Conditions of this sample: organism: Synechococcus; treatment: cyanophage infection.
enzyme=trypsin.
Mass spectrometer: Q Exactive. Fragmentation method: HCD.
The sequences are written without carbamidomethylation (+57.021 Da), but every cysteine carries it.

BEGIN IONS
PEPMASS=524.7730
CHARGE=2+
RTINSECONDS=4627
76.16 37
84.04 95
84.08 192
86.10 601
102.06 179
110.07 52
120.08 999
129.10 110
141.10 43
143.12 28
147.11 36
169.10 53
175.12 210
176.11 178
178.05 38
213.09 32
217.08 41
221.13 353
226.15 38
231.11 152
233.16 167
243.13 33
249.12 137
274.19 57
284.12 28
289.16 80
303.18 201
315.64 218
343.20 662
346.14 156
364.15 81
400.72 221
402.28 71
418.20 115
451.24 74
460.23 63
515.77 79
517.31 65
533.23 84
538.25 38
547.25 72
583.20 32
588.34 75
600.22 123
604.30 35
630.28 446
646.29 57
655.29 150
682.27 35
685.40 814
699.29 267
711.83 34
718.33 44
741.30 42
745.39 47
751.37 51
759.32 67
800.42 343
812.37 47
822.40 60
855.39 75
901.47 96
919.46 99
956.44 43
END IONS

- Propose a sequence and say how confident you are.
  FTDPADVKR (confident)

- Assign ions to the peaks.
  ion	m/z
K-NH3 immonium	84.08
F immonium	120.08
int. PA-CO	141.10
int. PA	169.10
y1	175.12
int. DP	213.09
int. TD	217.08
a2	221.13
b2-H2O	231.11
b2	249.12
int. DPA	284.12
y6(2+)	343.20
b3-H2O	346.14
b3	364.15
y7(2+)	400.72
y3	402.28
y8(2+)	451.24
precursor-H2O(2+)	515.77
y4	517.31
y5	588.34
y6	685.40
y7	800.42
y8	901.47

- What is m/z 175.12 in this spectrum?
  m/z 175.12 is assigned as y1, that is, the last residue (R), charge 1+.

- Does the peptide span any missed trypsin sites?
  Cleavage did not occur after K8; the total is 1.

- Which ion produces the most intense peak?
  m/z 120.08: F immonium, the immonium ion of phenylalanine.

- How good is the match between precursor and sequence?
  The calculated m/z comes out at 524.7747, for an error of -3.3 ppm.